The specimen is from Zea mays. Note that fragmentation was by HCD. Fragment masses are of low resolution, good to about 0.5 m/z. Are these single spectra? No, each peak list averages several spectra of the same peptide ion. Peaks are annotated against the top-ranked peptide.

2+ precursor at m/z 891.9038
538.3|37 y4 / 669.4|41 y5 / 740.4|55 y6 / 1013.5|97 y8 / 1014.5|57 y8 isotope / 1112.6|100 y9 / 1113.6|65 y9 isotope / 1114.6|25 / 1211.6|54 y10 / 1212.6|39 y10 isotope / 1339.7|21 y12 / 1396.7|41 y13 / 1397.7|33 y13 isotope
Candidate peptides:
* AEGEGGAVVSWAMEFDK (prob. 99%)
Molecular formula: C78H115N19O27S; Calculated mass: 1781.7931 Da; Matched intensity: 96%; Cleavages seen: 8 of 16; Stretches of unproven order: A1-E4, G6-A7, S10-W11, E14-K17